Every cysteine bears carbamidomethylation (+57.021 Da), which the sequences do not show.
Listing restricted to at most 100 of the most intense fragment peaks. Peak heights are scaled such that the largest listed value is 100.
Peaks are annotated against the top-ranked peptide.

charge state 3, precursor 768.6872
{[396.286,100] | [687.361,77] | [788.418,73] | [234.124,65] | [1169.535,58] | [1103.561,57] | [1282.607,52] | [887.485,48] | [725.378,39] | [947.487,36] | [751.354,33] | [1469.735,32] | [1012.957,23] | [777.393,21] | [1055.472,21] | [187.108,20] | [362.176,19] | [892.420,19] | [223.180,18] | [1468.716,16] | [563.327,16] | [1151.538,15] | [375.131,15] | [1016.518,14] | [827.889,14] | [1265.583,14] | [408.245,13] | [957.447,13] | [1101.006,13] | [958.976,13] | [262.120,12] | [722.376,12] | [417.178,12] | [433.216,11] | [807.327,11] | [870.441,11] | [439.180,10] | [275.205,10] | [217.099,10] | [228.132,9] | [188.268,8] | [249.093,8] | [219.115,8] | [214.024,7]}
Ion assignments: {"y2": 275.205, "y6": 777.393, "y7": 892.420, "y8": 1055.472, "y9": 1169.535, "y10": 1282.607, "y12": 1468.716, "y14^2": 827.889, "y16^2": 957.447, "b2": 262.120, "y9-H2O": 1151.538, "y10-NH3": 1265.583, "y17-NH3^2": 1012.957, "a2": 234.124, "a3": 362.176, "internal CVD": 375.131}
Best candidate: NFQCVDASVLNYDCDVQKK as its M+1 isotope
P(correct): 0.90
Mods: only the fixed ones
Elemental formula: C97H151N27O34S2
Cleavages seen: 10 of 18
Protein's organism: Homo sapiens
Precursor neutral mass: 2303.040 Da (M+1 peak)

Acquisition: The origin of the sample is Homo sapiens. The sample: strain: U2OS; extract: His10-SUMO-2 conjugate purification (denaturing). The proteins were cleaved with trypsin. Fragmentation: HCD.